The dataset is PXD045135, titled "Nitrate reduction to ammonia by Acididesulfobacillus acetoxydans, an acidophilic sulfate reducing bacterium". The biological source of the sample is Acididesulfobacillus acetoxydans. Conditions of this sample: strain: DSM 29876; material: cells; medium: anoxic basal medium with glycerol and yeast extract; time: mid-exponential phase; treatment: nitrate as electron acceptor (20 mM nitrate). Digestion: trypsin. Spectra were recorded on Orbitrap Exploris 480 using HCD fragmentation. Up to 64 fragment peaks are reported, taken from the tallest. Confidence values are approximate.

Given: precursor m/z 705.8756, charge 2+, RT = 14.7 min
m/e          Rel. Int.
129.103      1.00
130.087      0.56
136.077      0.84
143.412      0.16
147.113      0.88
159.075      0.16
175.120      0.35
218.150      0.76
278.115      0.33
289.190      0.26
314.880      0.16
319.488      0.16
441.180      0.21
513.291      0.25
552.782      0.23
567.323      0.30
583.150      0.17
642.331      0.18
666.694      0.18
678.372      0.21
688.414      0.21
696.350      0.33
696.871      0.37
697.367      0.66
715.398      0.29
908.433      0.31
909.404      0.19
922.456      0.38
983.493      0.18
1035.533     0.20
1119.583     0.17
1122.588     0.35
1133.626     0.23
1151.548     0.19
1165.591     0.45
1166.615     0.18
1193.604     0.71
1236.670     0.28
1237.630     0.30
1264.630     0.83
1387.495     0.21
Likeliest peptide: YNYVRPEISAAK (firm)
Calculated monoisotopic mass: 1409.7303 Da
Protein match: DNA mismatch repair protein MutS (mutS, A0A8S0WGJ1)
Precursor neutral mass: 1409.737 Da
Order not shown by the fragments: Y1-N2, V4-R5, P6-E7
Annotated peaks: [(147.113, "y1"), (218.150, "y2"), (289.190, "y3"), (715.398, "y7"), (1133.626, "y10"), (567.323, "y10^2"), (278.115, "b2"), (441.180, "b3"), (696.350, "b5"), (922.456, "b7"), (1035.533, "b8"), (1193.604, "b10"), (1264.630, "b11"), (129.103, "y1-H2O"), (130.087, "y1-NH3"), (552.782, "b9-H2O^2"), (696.871, "precursor-H2O^2"), (697.367, "precursor-NH3^2"), (136.077, "imm Y")]